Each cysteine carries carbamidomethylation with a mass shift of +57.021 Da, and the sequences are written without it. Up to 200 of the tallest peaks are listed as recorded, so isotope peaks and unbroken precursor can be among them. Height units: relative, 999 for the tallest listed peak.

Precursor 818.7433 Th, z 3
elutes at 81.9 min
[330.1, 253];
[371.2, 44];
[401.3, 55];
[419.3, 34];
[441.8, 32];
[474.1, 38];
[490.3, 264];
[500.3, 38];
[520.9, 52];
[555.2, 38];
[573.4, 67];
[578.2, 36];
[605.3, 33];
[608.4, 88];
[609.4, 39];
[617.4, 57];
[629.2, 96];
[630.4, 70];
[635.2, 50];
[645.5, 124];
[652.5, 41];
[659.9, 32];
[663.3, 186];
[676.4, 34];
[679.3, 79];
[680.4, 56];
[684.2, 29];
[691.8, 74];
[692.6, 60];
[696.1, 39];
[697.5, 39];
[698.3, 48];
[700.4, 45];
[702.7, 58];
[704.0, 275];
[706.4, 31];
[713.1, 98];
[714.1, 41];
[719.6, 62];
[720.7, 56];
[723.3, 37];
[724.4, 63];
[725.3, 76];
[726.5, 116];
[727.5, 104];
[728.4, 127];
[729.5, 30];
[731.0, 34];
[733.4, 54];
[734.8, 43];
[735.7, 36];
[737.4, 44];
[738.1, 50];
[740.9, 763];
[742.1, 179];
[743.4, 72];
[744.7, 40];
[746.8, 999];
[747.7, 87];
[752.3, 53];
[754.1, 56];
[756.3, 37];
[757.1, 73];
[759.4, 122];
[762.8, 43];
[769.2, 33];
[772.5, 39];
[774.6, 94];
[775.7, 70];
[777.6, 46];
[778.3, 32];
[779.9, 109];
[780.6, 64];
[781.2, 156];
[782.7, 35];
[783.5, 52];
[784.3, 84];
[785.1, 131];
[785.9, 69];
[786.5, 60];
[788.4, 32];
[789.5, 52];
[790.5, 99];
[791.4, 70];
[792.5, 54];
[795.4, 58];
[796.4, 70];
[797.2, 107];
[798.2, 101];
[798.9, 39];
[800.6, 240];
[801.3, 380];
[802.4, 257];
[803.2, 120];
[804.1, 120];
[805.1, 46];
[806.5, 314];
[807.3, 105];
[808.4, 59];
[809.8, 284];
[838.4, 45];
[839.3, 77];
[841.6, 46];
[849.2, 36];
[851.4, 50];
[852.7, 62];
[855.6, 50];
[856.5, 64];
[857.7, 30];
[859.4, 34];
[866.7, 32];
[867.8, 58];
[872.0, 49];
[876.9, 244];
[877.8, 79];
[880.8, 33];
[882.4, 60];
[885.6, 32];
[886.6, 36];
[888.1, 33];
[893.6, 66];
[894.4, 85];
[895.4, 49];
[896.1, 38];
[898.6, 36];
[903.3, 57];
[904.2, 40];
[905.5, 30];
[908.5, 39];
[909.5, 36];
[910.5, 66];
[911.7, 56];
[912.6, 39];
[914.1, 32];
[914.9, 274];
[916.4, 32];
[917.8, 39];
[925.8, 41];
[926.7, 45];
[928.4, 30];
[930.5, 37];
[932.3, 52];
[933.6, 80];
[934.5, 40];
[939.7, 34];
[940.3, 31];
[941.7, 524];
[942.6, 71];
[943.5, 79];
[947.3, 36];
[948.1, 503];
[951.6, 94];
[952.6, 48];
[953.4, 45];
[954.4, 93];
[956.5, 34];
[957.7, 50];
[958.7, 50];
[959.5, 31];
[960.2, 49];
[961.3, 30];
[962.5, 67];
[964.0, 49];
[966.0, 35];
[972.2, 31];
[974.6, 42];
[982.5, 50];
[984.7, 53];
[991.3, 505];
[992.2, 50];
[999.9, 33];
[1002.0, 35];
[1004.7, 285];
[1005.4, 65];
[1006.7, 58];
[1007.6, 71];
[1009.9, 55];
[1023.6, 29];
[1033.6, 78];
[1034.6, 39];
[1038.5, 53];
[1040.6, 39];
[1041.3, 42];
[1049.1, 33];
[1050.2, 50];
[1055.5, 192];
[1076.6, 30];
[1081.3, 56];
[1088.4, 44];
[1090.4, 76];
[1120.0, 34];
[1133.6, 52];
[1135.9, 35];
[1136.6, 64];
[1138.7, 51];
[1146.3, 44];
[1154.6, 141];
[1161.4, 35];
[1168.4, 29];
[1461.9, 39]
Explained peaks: 737.4 y6; 1040.6 y8 +RF; 876.9 y14++; 941.7 y15++ +E; 991.3 y16++ +V; 704.0 y17+++ +K; 746.8 y18+++ +E; 474.1 b4; 1154.6 b19++; 740.9 y18-H2O+++; 1055.5 b9-NH3 or y17++
Proposed sequence: TN[Deamidated]EKVELQELNDRFANYIEK
Est. probability: 0.70
Next best: TNEKVELQELNDRFAN[Deamidated]YIEK (0.05); TNEKVELQ[Deamidated]ELNDRFANYIEK (0.05)
The fragments leave the site open.
Species: Mus musculus

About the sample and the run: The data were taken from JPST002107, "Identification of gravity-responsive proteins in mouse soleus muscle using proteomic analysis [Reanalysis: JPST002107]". Origin (species): Mus musculus. Experimental condition: strain: C57BL/6J; material: soleus muscle; treatment: hypergravity. Digestion: trypsin. What were the spectra measured on? LTQ Orbitrap Elite. Expect fragment mass errors of up to 0.5 m/z.